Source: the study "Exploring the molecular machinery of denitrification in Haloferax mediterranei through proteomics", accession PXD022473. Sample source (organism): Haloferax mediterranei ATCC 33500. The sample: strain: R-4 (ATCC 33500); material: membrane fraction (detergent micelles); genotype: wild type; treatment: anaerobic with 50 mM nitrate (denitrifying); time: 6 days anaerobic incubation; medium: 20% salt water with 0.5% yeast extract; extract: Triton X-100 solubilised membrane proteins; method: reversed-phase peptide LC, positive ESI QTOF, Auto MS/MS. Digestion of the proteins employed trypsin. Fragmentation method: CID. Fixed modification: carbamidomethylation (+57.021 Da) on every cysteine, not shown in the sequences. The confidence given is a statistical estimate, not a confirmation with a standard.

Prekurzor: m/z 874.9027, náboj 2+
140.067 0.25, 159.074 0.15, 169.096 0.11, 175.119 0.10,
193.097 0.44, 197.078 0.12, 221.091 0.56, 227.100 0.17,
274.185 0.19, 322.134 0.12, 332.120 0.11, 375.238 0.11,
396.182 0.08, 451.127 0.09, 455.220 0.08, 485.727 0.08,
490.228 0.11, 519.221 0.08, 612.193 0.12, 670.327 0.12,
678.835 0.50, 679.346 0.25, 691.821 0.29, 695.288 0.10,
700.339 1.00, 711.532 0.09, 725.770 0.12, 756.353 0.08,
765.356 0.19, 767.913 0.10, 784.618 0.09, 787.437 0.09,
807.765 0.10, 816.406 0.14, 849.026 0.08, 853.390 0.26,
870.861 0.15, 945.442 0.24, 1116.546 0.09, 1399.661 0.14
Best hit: GYEPADK[Carbamyl]EYFMTVR
Chance of being right: 0.90
Mods: carbamylation on K7
Formula: C78H113N19O25S
Monoisotopic mass: 1747.7876 Da
Intensity explained: 55%
Bonds covered: 8 of 13
From protein: Membrane protein (aniA, I3R6M2)
Species: Haloferax mediterranei
Observed mass: 1747.791 Da
Stretches of unproven order: G1-Y2, P4-D6, Y9-M11
Marked peaks:
mz,ion
169.096,int(PA)
175.119,y1
193.097,a2
221.091,b2
227.100,int(EP)
274.185,y2
322.134,a3
332.120,b3-H2O
375.238,y3
455.220,int(PADK[Carbamyl])
691.821,y11-NH3 2+
700.339,y11 2+
756.353,y12-NH3 2+
816.406,y6
945.442,y7
1116.546,y8
1399.661,y11